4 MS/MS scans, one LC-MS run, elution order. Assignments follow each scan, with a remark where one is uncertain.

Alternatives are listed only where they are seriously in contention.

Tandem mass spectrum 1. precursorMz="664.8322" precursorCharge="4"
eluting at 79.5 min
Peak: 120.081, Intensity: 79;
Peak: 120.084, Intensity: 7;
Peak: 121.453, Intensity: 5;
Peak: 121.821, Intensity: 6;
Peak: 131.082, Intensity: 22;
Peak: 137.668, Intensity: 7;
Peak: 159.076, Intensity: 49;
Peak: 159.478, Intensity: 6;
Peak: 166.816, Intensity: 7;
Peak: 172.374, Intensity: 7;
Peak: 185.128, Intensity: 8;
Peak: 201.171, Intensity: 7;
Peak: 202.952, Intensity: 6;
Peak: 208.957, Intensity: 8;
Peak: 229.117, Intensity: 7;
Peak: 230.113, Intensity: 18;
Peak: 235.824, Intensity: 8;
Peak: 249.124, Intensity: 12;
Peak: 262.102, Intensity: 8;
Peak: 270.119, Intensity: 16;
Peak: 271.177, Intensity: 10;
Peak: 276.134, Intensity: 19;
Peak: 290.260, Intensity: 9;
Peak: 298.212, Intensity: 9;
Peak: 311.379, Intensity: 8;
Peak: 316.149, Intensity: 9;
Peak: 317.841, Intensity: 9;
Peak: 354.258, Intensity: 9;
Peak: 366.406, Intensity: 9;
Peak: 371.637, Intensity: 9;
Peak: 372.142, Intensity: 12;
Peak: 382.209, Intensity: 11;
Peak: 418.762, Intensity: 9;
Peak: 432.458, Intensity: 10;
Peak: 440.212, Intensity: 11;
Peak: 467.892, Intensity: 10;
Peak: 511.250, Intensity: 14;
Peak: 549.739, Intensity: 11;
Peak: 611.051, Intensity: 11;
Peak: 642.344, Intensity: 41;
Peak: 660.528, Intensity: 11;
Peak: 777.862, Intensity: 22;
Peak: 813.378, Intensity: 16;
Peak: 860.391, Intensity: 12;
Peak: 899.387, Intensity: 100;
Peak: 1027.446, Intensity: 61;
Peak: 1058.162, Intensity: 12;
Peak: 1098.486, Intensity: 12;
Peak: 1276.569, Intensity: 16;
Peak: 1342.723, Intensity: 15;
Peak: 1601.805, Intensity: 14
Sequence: SAADILALFQAGGLTQAGAPSHNGHHGG as its M+1 isotope - highly likely, 90%
Chemical formula: C114H175N37O37
Calculated monoisotopic mass: 2654.2950 Da
Residues the ladder does not order: S1-A2, D4-A7, L8-Q10, G12-Q16, G18-A19, P20-H25, H26-G28
Assignments:
Peak: 120.081, Intensity: 79 [imm(F)];
Peak: 120.084, Intensity: 7 [unassigned];
Peak: 121.453, Intensity: 5 [unassigned];
Peak: 121.821, Intensity: 6 [unassigned];
Peak: 131.082, Intensity: 22 [a(2)];
Peak: 137.668, Intensity: 7 [unassigned];
Peak: 159.076, Intensity: 49 [b(2)];
Peak: 159.478, Intensity: 6 [unassigned];
Peak: 166.816, Intensity: 7 [unassigned];
Peak: 172.374, Intensity: 7 [unassigned];
Peak: 185.128, Intensity: 8 [int. LA];
Peak: 201.171, Intensity: 7 [unassigned];
Peak: 202.952, Intensity: 6 [unassigned];
Peak: 208.957, Intensity: 8 [unassigned];
Peak: 229.117, Intensity: 7 [int. DI];
Peak: 230.113, Intensity: 18 [b(3)];
Peak: 235.824, Intensity: 8 [unassigned];
Peak: 249.124, Intensity: 12 [unassigned];
Peak: 262.102, Intensity: 8 [unassigned];
Peak: 270.119, Intensity: 16 [y(3)];
Peak: 271.177, Intensity: 10 [unassigned];
Peak: 276.134, Intensity: 19 [int. FQ];
Peak: 290.260, Intensity: 9 [unassigned];
Peak: 298.212, Intensity: 9 [int. ILA];
Peak: 311.379, Intensity: 8 [unassigned];
Peak: 316.149, Intensity: 9 [unassigned];
Peak: 317.841, Intensity: 9 [unassigned];
Peak: 354.258, Intensity: 9 [unassigned];
Peak: 366.406, Intensity: 9 [unassigned];
Peak: 371.637, Intensity: 9 [unassigned];
Peak: 372.142, Intensity: 12 [unassigned];
Peak: 382.209, Intensity: 11 [unassigned];
Peak: 418.762, Intensity: 9 [unassigned];
Peak: 432.458, Intensity: 10 [unassigned];
Peak: 440.212, Intensity: 11 [b(5)-H2O];
Peak: 467.892, Intensity: 10 [unassigned];
Peak: 511.250, Intensity: 14 [unassigned];
Peak: 549.739, Intensity: 11 [y(12)^2];
Peak: 611.051, Intensity: 11 [unassigned];
Peak: 642.344, Intensity: 41 [b(7)];
Peak: 660.528, Intensity: 11 [unassigned];
Peak: 777.862, Intensity: 22 [y(17)^2];
Peak: 813.378, Intensity: 16 [y(18)^2];
Peak: 860.391, Intensity: 12 [unassigned];
Peak: 899.387, Intensity: 100 [y(9)];
Peak: 1027.446, Intensity: 61 [y(11)];
Peak: 1058.162, Intensity: 12 [unassigned];
Peak: 1098.486, Intensity: 12 [y(12)];
Peak: 1276.569, Intensity: 16 [unassigned];
Peak: 1342.723, Intensity: 15 [unassigned];
Peak: 1601.805, Intensity: 14 [unassigned]

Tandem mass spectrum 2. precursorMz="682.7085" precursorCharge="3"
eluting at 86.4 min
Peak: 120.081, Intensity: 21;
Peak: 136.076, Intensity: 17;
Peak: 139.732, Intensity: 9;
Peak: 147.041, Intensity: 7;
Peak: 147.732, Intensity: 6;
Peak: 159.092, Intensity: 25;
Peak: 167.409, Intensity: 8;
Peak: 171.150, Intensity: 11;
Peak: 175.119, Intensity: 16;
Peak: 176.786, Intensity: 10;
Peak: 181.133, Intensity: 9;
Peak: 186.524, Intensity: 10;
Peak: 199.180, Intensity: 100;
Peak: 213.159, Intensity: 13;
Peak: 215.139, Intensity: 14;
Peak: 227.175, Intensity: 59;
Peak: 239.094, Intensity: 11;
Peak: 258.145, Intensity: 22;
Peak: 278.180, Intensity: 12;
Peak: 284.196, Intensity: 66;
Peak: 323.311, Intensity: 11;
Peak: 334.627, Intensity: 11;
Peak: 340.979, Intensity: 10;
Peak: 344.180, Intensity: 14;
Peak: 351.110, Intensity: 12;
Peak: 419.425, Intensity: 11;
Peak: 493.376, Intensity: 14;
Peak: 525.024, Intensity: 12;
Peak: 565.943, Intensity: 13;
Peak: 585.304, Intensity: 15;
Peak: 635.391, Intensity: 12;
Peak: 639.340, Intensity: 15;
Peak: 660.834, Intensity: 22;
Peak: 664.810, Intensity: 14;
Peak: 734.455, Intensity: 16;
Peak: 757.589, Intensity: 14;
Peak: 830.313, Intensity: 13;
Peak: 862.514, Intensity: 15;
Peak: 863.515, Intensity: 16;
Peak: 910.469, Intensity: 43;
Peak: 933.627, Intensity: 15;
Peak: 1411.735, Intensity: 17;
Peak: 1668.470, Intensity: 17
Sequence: LLGLLAGSHLDAADIYFQK as its M+1 isotope - more likely than not, 80%; something unlisted - less likely, 20%
Assignments:
Peak: 120.081, Intensity: 21 [imm(F)];
Peak: 136.076, Intensity: 17 [imm(Y)];
Peak: 139.732, Intensity: 9 [unassigned];
Peak: 147.041, Intensity: 7 [unassigned];
Peak: 147.732, Intensity: 6 [unassigned];
Peak: 159.092, Intensity: 25 [unassigned];
Peak: 167.409, Intensity: 8 [unassigned];
Peak: 171.150, Intensity: 11 [unassigned];
Peak: 175.119, Intensity: 16 [unassigned];
Peak: 176.786, Intensity: 10 [unassigned];
Peak: 181.133, Intensity: 9 [unassigned];
Peak: 186.524, Intensity: 10 [unassigned];
Peak: 199.180, Intensity: 100 [a(2)];
Peak: 213.159, Intensity: 13 [unassigned];
Peak: 215.139, Intensity: 14 [unassigned];
Peak: 227.175, Intensity: 59 [b(2)];
Peak: 239.094, Intensity: 11 [unassigned];
Peak: 258.145, Intensity: 22 [y(2)-NH3];
Peak: 278.180, Intensity: 12 [unassigned];
Peak: 284.196, Intensity: 66 [b(3)];
Peak: 323.311, Intensity: 11 [unassigned];
Peak: 334.627, Intensity: 11 [unassigned];
Peak: 340.979, Intensity: 10 [unassigned];
Peak: 344.180, Intensity: 14 [unassigned];
Peak: 351.110, Intensity: 12 [unassigned];
Peak: 419.425, Intensity: 11 [unassigned];
Peak: 493.376, Intensity: 14 [unassigned];
Peak: 525.024, Intensity: 12 [unassigned];
Peak: 565.943, Intensity: 13 [unassigned];
Peak: 585.304, Intensity: 15 [y(4)];
Peak: 635.391, Intensity: 12 [unassigned];
Peak: 639.340, Intensity: 15 [unassigned];
Peak: 660.834, Intensity: 22 [y(11)^2];
Peak: 664.810, Intensity: 14 [unassigned];
Peak: 734.455, Intensity: 16 [unassigned];
Peak: 757.589, Intensity: 14 [unassigned];
Peak: 830.313, Intensity: 13 [unassigned];
Peak: 862.514, Intensity: 15 [b(9)];
Peak: 863.515, Intensity: 16 [b(9) 13C];
Peak: 910.469, Intensity: 43 [unassigned];
Peak: 933.627, Intensity: 15 [unassigned];
Peak: 1411.735, Intensity: 17 [unassigned];
Peak: 1668.470, Intensity: 17 [unassigned]

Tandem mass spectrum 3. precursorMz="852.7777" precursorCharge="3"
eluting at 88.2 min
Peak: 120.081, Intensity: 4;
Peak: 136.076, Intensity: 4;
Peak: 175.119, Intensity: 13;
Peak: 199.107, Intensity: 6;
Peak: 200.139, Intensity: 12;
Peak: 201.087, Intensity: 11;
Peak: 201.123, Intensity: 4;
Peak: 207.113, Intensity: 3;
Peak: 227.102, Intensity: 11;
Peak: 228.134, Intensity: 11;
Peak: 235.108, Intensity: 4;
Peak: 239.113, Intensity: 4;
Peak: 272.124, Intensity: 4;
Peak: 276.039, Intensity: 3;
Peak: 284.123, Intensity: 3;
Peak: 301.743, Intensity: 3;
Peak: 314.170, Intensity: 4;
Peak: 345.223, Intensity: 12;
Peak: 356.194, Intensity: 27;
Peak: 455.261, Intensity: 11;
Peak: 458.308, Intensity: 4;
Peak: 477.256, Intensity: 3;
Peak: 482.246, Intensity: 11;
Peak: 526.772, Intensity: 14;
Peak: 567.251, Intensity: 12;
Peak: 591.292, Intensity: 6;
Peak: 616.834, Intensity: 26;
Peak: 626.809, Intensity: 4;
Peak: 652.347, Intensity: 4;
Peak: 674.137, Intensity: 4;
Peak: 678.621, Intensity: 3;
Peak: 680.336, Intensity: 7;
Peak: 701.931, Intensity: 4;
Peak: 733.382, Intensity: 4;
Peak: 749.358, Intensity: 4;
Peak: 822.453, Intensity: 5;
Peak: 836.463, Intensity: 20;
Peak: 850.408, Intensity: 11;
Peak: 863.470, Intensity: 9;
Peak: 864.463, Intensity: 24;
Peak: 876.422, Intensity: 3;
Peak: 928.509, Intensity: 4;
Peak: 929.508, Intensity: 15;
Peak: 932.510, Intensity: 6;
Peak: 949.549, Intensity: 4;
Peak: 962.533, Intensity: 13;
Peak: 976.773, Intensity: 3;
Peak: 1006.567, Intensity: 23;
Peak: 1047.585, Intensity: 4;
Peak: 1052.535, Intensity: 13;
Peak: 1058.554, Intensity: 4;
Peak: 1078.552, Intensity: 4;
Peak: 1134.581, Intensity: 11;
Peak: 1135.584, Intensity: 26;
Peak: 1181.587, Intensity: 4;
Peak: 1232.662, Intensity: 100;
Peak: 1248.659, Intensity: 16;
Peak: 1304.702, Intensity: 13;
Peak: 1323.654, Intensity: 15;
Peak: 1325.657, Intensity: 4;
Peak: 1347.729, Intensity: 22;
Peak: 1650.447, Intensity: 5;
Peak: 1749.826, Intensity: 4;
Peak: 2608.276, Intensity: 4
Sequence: THAGEALSTLAEAAPEGLSQYLAVR as its M+1 isotope - almost certain, 99%
Chemical formula: C111H179N31O38
Calculated monoisotopic mass: 2554.3027 Da
Residues the ladder does not order: T1-H2, A3-A6, S8-A11, P15-E16, S19-Y21, A23-V24
Assignments:
Peak: 120.081, Intensity: 4 [unassigned];
Peak: 136.076, Intensity: 4 [imm(Y)];
Peak: 175.119, Intensity: 13 [y(1)];
Peak: 199.107, Intensity: 6 [int. PE-CO];
Peak: 200.139, Intensity: 12 [unassigned];
Peak: 201.087, Intensity: 11 [int. EA];
Peak: 201.123, Intensity: 4 [int. LS];
Peak: 207.113, Intensity: 3 [unassigned];
Peak: 227.102, Intensity: 11 [int. PE];
Peak: 228.134, Intensity: 11 [unassigned];
Peak: 235.108, Intensity: 4 [unassigned];
Peak: 239.113, Intensity: 4 [b(2)];
Peak: 272.124, Intensity: 4 [int. AEA];
Peak: 276.039, Intensity: 3 [unassigned];
Peak: 284.123, Intensity: 3 [int. PEG];
Peak: 301.743, Intensity: 3 [unassigned];
Peak: 314.170, Intensity: 4 [int. EAL];
Peak: 345.223, Intensity: 12 [y(3)];
Peak: 356.194, Intensity: 27 [unassigned];
Peak: 455.261, Intensity: 11 [unassigned];
Peak: 458.308, Intensity: 4 [y(4)];
Peak: 477.256, Intensity: 3 [unassigned];
Peak: 482.246, Intensity: 11 [b(10)-H2O^2];
Peak: 526.772, Intensity: 14 [b(11)^2];
Peak: 567.251, Intensity: 12 [b(6)];
Peak: 591.292, Intensity: 6 [b(12)^2];
Peak: 616.834, Intensity: 26 [y(11)^2];
Peak: 626.809, Intensity: 4 [b(13)^2];
Peak: 652.347, Intensity: 4 [y(12)^2];
Peak: 674.137, Intensity: 4 [unassigned];
Peak: 678.621, Intensity: 3 [unassigned];
Peak: 680.336, Intensity: 7 [b(7)];
Peak: 701.931, Intensity: 4 [unassigned];
Peak: 733.382, Intensity: 4 [unassigned];
Peak: 749.358, Intensity: 4 [b(8)-H2O];
Peak: 822.453, Intensity: 5 [unassigned];
Peak: 836.463, Intensity: 20 [y(7)];
Peak: 850.408, Intensity: 11 [b(9)-H2O];
Peak: 863.470, Intensity: 9 [unassigned];
Peak: 864.463, Intensity: 24 [unassigned];
Peak: 876.422, Intensity: 3 [unassigned];
Peak: 928.509, Intensity: 4 [unassigned];
Peak: 929.508, Intensity: 15 [unassigned];
Peak: 932.510, Intensity: 6 [unassigned];
Peak: 949.549, Intensity: 4 [y(8)];
Peak: 962.533, Intensity: 13 [unassigned];
Peak: 976.773, Intensity: 3 [unassigned];
Peak: 1006.567, Intensity: 23 [y(9)];
Peak: 1047.585, Intensity: 4 [unassigned];
Peak: 1052.535, Intensity: 13 [b(11)];
Peak: 1058.554, Intensity: 4 [unassigned];
Peak: 1078.552, Intensity: 4 [unassigned];
Peak: 1134.581, Intensity: 11 [unassigned];
Peak: 1135.584, Intensity: 26 [unassigned];
Peak: 1181.587, Intensity: 4 [b(12)];
Peak: 1232.662, Intensity: 100 [y(11)];
Peak: 1248.659, Intensity: 16 [unassigned];
Peak: 1304.702, Intensity: 13 [unassigned];
Peak: 1323.654, Intensity: 15 [b(14)];
Peak: 1325.657, Intensity: 4 [unassigned];
Peak: 1347.729, Intensity: 22 [unassigned];
Peak: 1650.447, Intensity: 5 [unassigned];
Peak: 1749.826, Intensity: 4 [unassigned];
Peak: 2608.276, Intensity: 4 [unassigned]

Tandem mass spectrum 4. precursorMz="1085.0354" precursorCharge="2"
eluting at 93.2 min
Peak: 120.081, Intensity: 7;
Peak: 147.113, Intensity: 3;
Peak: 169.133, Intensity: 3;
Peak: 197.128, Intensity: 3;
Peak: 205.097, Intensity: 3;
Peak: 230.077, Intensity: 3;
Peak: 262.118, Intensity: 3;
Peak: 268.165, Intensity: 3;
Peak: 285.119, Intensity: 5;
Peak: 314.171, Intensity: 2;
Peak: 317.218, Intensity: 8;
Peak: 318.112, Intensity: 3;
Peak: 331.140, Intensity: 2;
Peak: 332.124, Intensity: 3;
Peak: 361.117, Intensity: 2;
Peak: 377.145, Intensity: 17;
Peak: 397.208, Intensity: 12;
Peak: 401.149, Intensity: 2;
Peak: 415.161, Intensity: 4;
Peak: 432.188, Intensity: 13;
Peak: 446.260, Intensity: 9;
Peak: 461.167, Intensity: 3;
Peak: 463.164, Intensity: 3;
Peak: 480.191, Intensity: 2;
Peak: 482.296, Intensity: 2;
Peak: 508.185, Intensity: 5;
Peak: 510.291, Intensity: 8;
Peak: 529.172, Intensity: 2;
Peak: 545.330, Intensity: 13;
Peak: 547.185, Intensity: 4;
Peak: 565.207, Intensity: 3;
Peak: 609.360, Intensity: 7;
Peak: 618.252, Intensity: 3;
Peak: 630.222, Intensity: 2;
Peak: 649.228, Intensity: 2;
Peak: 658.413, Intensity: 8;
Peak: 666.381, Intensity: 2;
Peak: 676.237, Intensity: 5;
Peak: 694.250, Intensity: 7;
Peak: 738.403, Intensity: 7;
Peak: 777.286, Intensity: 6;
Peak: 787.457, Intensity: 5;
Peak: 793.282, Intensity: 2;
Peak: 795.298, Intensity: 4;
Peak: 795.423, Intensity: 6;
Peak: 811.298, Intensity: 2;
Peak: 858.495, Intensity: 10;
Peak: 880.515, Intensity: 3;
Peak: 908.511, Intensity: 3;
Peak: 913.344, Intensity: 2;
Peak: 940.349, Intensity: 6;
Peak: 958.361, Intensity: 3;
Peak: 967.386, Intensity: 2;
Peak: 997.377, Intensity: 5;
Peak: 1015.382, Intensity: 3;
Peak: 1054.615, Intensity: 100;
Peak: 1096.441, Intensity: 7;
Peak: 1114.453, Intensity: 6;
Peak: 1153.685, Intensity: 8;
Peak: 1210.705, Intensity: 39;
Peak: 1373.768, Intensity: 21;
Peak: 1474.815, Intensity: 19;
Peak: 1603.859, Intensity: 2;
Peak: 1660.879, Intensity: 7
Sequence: FGGDMGETYGVPVAEIVEGIK as its M+1 isotope - almost certain, 99%
Chemical formula: C97H150N22O32S
Calculated monoisotopic mass: 2167.0507 Da
Residues the ladder does not order: F1-G2, P12-V13, G19-I20
Assignments:
Peak: 120.081, Intensity: 7 [imm(F)];
Peak: 147.113, Intensity: 3 [y(1)];
Peak: 169.133, Intensity: 3 [int. VP-CO];
Peak: 197.128, Intensity: 3 [int. VP];
Peak: 205.097, Intensity: 3 [b(2)];
Peak: 230.077, Intensity: 3 [int. GGD];
Peak: 262.118, Intensity: 3 [b(3)];
Peak: 268.165, Intensity: 3 [int. PVA];
Peak: 285.119, Intensity: 5 [unassigned];
Peak: 314.171, Intensity: 2 [int. AEI];
Peak: 317.218, Intensity: 8 [y(3)];
Peak: 318.112, Intensity: 3 [int. MGE];
Peak: 331.140, Intensity: 2 [unassigned];
Peak: 332.124, Intensity: 3 [unassigned];
Peak: 361.117, Intensity: 2 [int. GGDM];
Peak: 377.145, Intensity: 17 [b(4)];
Peak: 397.208, Intensity: 12 [int. PVAE];
Peak: 401.149, Intensity: 2 [unassigned];
Peak: 415.161, Intensity: 4 [unassigned];
Peak: 432.188, Intensity: 13 [unassigned];
Peak: 446.260, Intensity: 9 [y(4)];
Peak: 461.167, Intensity: 3 [unassigned];
Peak: 463.164, Intensity: 3 [unassigned];
Peak: 480.191, Intensity: 2 [a(5)];
Peak: 482.296, Intensity: 2 [unassigned];
Peak: 508.185, Intensity: 5 [b(5)];
Peak: 510.291, Intensity: 8 [int. PVAEI];
Peak: 529.172, Intensity: 2 [unassigned];
Peak: 545.330, Intensity: 13 [y(5)];
Peak: 547.185, Intensity: 4 [unassigned];
Peak: 565.207, Intensity: 3 [b(6)];
Peak: 609.360, Intensity: 7 [int. PVAEIV];
Peak: 618.252, Intensity: 3 [unassigned];
Peak: 630.222, Intensity: 2 [unassigned];
Peak: 649.228, Intensity: 2 [unassigned];
Peak: 658.413, Intensity: 8 [y(6)];
Peak: 666.381, Intensity: 2 [unassigned];
Peak: 676.237, Intensity: 5 [b(7)-H2O];
Peak: 694.250, Intensity: 7 [b(7)];
Peak: 738.403, Intensity: 7 [unassigned];
Peak: 777.286, Intensity: 6 [b(8)-H2O];
Peak: 787.457, Intensity: 5 [y(7)];
Peak: 793.282, Intensity: 2 [unassigned];
Peak: 795.298, Intensity: 4 [b(8)];
Peak: 795.423, Intensity: 6 [unassigned];
Peak: 811.298, Intensity: 2 [unassigned];
Peak: 858.495, Intensity: 10 [y(8)];
Peak: 880.515, Intensity: 3 [unassigned];
Peak: 908.511, Intensity: 3 [unassigned];
Peak: 913.344, Intensity: 2 [unassigned];
Peak: 940.349, Intensity: 6 [b(9)-H2O];
Peak: 958.361, Intensity: 3 [b(9)];
Peak: 967.386, Intensity: 2 [unassigned];
Peak: 997.377, Intensity: 5 [b(10)-H2O];
Peak: 1015.382, Intensity: 3 [b(10)];
Peak: 1054.615, Intensity: 100 [y(10)];
Peak: 1096.441, Intensity: 7 [b(11)-H2O];
Peak: 1114.453, Intensity: 6 [b(11)];
Peak: 1153.685, Intensity: 8 [y(11)];
Peak: 1210.705, Intensity: 39 [y(12)];
Peak: 1373.768, Intensity: 21 [y(13)];
Peak: 1474.815, Intensity: 19 [y(14)];
Peak: 1603.859, Intensity: 2 [y(15)];
Peak: 1660.879, Intensity: 7 [y(16)]

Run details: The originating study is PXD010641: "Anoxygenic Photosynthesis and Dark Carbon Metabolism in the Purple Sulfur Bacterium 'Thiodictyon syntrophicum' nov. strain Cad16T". The sample under study is from Candidatus Thiodictyon syntrophicum str. Cad16. Purple sulfur bacterium str. Cad16T cultures were incubated in dialysis bags in the Lake Cadagno chemocline for three months. Samples were taken during day (light) and night (dark) to compare the proteome by label-free quantitative proteomics. Cell pellets lysed in sodium deoxycholate, sonicated, digested with iST kit; nanoLC C18 column, Q Exactive DDA, label-free quantification with MaxQuant. Experimental condition: strain: Cad16T; genome: GCA_002813775.1; material: cells from in situ dialysis bag culture; medium: autotrophic Pfennig's medium II; setting: Lake Cadagno chemocline, in situ. enzyme=trypsin. Fragmentation: HCD; instrument: Q Exactive.